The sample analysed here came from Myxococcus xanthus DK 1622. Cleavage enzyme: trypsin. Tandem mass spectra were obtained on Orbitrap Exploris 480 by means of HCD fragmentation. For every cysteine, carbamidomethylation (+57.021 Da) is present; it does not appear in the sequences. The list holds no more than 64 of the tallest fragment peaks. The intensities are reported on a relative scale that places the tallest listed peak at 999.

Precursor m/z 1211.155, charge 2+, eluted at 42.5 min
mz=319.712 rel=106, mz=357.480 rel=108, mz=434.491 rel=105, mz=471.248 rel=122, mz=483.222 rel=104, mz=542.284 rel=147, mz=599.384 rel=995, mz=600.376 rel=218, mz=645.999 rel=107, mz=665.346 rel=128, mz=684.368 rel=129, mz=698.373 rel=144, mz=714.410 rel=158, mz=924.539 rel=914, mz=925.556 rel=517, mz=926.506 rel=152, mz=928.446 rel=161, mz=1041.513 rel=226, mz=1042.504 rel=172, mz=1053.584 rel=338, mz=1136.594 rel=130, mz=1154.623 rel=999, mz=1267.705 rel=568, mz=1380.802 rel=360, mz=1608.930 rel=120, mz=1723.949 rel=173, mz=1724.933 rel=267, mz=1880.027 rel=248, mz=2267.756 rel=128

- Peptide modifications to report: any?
  No modifications to list.

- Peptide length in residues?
  22 residues in total.

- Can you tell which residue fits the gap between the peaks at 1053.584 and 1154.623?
  Taking the difference yields 101.039, in agreement with threonine (T), residue mass 101.048.

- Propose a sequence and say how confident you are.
  1. EVLEAGVDDLLITEPLDPLELK	99%

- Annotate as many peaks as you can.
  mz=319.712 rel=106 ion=unassigned, mz=357.480 rel=108 ion=unassigned, mz=434.491 rel=105 ion=unassigned, mz=471.248 rel=122 ion=b4, mz=483.222 rel=104 ion=unassigned, mz=542.284 rel=147 ion=b5, mz=599.384 rel=995 ion=y5, mz=600.376 rel=218 ion=unassigned, mz=645.999 rel=107 ion=unassigned, mz=665.346 rel=128 ion=unassigned, mz=684.368 rel=129 ion=unassigned, mz=698.373 rel=144 ion=b7, mz=714.410 rel=158 ion=y6, mz=924.539 rel=914 ion=y8, mz=925.556 rel=517 ion=unassigned, mz=926.506 rel=152 ion=unassigned, mz=928.446 rel=161 ion=unassigned, mz=1041.513 rel=226 ion=b10, mz=1042.504 rel=172 ion=unassigned, mz=1053.584 rel=338 ion=y9, mz=1136.594 rel=130 ion=b11-H2O, mz=1154.623 rel=999 ion=y10, mz=1267.705 rel=568 ion=y11, mz=1380.802 rel=360 ion=y12, mz=1608.930 rel=120 ion=y14, mz=1723.949 rel=173 ion=y15, mz=1724.933 rel=267 ion=unassigned, mz=1880.027 rel=248 ion=y17, mz=2267.756 rel=128 ion=unassigned

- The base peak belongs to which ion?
  m/z 1154.623, ion y10, the last 10 residues (TEPLDPLELK), charge 1+.

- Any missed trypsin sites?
  Missed cleavages: none.

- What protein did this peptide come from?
  histidine kinase (MXAN_5715, Q1D0H0), residues 112 to 133.